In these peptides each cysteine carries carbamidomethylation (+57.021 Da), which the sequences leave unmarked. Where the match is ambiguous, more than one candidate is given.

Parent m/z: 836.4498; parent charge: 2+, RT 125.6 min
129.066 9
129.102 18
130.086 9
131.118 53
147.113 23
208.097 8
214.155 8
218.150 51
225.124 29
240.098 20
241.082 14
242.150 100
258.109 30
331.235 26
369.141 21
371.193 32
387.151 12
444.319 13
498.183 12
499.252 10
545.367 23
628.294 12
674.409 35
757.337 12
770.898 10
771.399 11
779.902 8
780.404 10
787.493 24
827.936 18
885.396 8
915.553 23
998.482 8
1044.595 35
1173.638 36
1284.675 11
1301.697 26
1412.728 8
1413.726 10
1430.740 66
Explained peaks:
129.102: y(1)-H2O
130.086: y(1)-NH3
147.113: y(1)
214.155: a(2)
218.150: y(2)
225.124: b(2)-NH3
240.098: internal QE-H2O
242.150: b(2)
258.109: internal QE
331.235: y(3)
369.141: internal EQE-H2O
371.193: b(3)
387.151: internal EQE
444.319: y(4)
499.252: b(4)
545.367: y(5)
628.294: b(5)
674.409: y(6)
757.337: b(6)
770.898: y(13)-H2O²⁺
771.399: y(13)-H2O²⁺ 13C
779.902: y(13)²⁺
780.404: y(13)²⁺ 13C
787.493: y(7)
827.936: parent-NH3²⁺
885.396: b(7)
915.553: y(8)
998.482: b(8)
1044.595: y(9)
1173.638: y(10)
1284.675: y(11)-NH3
1301.697: y(11)
1412.728: y(12)-H2O
1413.726: y(12)-H2O 13C
1430.740: y(12)
Candidate sequences:
1) IQEQEEQIETLIAK: 99%
Modifications: none
Chemical formula: C72H122N18O27
Monoisotopic mass: 1670.8727 Da
Precursor error: +7.4 ppm
Bond coverage: 13 of 13
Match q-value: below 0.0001
Taxon: Bombyx mori
Stretches of unproven order: none

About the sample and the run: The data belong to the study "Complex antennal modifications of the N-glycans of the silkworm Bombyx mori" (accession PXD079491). Species of origin: Bombyx mori. The sample: extract: HILIC glycopeptide enrichment, trypsin in-solution digest. The digesting enzyme was trypsin. MS2 spectra: HCD, acquired on Q Exactive HF.